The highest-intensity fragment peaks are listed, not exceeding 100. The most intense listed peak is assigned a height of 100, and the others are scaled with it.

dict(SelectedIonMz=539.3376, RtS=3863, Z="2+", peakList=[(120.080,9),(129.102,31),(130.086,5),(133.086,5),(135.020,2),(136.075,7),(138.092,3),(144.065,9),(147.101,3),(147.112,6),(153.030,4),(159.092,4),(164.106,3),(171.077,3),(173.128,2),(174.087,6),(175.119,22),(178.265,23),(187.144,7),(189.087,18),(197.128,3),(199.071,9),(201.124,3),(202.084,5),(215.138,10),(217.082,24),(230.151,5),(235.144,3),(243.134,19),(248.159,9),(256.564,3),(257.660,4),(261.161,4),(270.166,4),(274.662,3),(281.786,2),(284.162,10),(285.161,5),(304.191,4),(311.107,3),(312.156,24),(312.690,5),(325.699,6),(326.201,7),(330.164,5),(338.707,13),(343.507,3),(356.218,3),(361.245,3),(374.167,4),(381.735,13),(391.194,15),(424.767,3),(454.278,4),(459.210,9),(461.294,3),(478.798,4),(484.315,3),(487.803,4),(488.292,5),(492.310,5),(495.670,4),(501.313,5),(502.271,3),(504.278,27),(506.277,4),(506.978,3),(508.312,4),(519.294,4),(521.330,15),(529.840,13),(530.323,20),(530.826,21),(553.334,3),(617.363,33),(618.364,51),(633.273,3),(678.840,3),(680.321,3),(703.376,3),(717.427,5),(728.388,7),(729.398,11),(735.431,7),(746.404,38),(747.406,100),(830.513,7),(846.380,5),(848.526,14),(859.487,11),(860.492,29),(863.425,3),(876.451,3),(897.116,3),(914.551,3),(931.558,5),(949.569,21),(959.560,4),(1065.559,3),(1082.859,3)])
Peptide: KTLNIFLTK
P(correct): 99%
Modifications: none
Monoisotopic mass: 1076.6594 Da
Precursor mass error: +1.2 ppm
Organism: Homo sapiens
Fragment assignments: imm. F at 120.080, y1-H2O at 129.102, y1-NH3 at 130.086, y1 at 147.112, b2 at 230.151, y2 at 248.159, y3 at 361.245, y7^2 at 424.767, y4 at 508.312, precursor-H2O^2 at 530.323, precursor-NH3^2 at 530.826, b5-NH3 at 553.334, b6 at 717.427, y6 at 735.431, b7 at 830.513, y7 at 848.526, b8 at 931.558, y8 at 949.569
Looks chimeric with: DTIEIITDR, charge 2, m/z 538.29; its peaks: y1 at 175.119, b2 at 217.082, b3 at 330.164, y3 at 391.194, b4 at 459.210, y4 at 504.278, y5 at 617.363, y6 at 746.404, y7 at 859.487

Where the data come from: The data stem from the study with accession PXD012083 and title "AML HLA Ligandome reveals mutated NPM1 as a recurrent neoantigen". Source organism: Homo sapiens. The sample: clinical group: acute myeloid leukemia; extract: HLA-bound peptides (immunoprecipitation). The experiment did not involve protease digestion of the sample. Fragmentation was carried out by HCD.